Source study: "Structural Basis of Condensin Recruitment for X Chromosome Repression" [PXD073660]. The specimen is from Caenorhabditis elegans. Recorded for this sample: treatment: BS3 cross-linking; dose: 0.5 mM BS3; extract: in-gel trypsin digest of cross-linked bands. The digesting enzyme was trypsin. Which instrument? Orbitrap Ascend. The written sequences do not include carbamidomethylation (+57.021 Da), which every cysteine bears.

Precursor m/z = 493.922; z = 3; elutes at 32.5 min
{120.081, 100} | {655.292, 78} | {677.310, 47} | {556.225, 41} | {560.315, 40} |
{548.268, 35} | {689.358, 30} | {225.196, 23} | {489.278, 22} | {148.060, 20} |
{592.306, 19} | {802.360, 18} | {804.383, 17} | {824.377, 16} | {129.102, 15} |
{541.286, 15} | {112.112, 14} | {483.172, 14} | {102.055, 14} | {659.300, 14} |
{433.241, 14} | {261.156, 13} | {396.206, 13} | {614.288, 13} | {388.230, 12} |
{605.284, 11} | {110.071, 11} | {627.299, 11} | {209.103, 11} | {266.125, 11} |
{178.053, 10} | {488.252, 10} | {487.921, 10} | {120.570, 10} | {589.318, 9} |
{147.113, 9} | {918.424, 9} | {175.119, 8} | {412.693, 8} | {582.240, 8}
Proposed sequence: [Delta:H(2)C(2)]-LLAHTNDEATNVR - 80%
Ions assigned:
- y1 +R, 175.119
- y3 +NV, 388.230
- y4 +T, 489.278
- y5 +A, 560.315
- y6 +E, 689.358
- y7 +D, 804.383
- y8 +N, 918.424
- y11^2 +AHT, 614.288
- b7^2, 396.206
- y11-H2O^2, 605.284
- a1, 112.112
- a2, 225.196
- prec-H2O^3, 487.921
- prec-NH3^3, 488.252
- imm. E, 102.055
- imm. H, 110.071